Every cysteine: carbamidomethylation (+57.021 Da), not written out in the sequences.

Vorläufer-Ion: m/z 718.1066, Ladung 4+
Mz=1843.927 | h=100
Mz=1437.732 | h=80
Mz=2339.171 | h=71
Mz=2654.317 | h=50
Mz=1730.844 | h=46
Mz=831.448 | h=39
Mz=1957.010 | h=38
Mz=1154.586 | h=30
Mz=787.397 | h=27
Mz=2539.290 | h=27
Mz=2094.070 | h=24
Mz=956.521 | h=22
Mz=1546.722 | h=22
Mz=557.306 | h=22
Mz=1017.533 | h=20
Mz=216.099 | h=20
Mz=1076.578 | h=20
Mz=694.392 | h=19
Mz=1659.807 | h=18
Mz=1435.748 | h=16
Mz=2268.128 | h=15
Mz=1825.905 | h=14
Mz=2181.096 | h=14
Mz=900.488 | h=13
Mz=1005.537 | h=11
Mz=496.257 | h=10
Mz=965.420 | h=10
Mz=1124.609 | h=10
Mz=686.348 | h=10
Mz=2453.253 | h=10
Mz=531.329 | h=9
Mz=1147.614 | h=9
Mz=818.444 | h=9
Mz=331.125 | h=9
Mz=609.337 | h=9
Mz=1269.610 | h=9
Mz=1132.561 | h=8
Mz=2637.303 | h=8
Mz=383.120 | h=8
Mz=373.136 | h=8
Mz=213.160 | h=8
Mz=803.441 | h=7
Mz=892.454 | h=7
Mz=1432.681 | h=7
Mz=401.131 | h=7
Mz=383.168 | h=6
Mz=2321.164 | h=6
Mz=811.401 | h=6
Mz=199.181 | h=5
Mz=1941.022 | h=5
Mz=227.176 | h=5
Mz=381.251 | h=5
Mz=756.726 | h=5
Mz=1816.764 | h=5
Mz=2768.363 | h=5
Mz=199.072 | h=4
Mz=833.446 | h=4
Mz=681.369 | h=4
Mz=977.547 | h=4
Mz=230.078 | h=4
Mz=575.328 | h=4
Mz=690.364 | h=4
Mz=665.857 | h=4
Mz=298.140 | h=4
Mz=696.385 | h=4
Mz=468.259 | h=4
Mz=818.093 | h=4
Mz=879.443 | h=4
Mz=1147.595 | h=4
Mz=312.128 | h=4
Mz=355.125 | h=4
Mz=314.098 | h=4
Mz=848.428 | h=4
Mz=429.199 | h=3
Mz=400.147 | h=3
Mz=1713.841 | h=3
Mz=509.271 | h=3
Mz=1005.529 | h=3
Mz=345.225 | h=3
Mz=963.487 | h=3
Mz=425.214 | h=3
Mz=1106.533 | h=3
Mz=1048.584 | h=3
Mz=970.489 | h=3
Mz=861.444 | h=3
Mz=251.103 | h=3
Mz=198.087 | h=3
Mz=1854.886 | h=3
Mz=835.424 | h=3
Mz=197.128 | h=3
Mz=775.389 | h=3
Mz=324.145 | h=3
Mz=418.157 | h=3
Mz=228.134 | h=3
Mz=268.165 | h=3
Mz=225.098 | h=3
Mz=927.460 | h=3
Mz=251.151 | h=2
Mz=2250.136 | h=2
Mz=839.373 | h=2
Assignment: TNDSIASSHILALNYDHWHYSVVAR (prob. 99%)
Modified residues: none | Chemical formula: C128H189N37O39 | Monoisotopic mass: 2868.3943 Da | Intensity explained: 68% | Cleavages seen: 21 of 24 | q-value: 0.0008 | Precursor neutral mass: 2868.397 Da | Order taken from the database: S21-V22, V23-R25
Labelled peaks:
y15: 1843.927
b14: 1437.732
y20: 2339.171
y23: 2654.317
y14: 1730.844
y7: 831.448
y16: 1957.010
y9: 1154.586
y22: 2539.290
y17: 2094.070
y12: 1546.722
y8: 1017.533
b2: 216.099
y6: 694.392
y13: 1659.807
y19: 2268.128
y15-H2O: 1825.905
y18: 2181.096
y5: 531.329
b3: 331.125
y10: 1269.610
y23-NH3: 2637.303
y11: 1432.681
b4-NH3: 401.131
internal-ASSH: 383.168
y20-H2O: 2321.164
internal-IL-CO: 199.181
internal-IL: 227.176
y24: 2768.363
b2-NH3: 199.072
internal-ND: 230.078
y21^3+: 818.093
internal-SSH: 312.128
b3-NH3: 314.098
b4-H2O: 400.147
y8^2+: 509.271
y3: 345.225
internal-SSHI: 425.214
y16-NH3^2+: 970.489
internal-YS: 251.103
b2-H2O: 198.087
internal-HW: 324.145
b4: 418.157
internal-LN: 228.134
internal-SH: 225.098
internal-HI: 251.151
y19-H2O: 2250.136

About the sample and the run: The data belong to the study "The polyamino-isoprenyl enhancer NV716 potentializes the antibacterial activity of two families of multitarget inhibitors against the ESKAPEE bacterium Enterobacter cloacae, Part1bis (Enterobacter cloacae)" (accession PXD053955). Sample from Enterobacter cloacae. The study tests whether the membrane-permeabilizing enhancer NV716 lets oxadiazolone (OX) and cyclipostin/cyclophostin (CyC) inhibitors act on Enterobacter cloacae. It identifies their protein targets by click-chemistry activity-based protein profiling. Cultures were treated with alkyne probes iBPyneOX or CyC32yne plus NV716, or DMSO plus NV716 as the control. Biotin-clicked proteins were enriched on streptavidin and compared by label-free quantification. Conditions of this sample: strain: ATCC 23355; material: cell lysate; extract: streptavidin enrichment of click-labelled proteins. Digestion was done with trypsin. Spectra were acquired on Q Exactive Plus. Note that fragments of known charge are reported as if singly charged.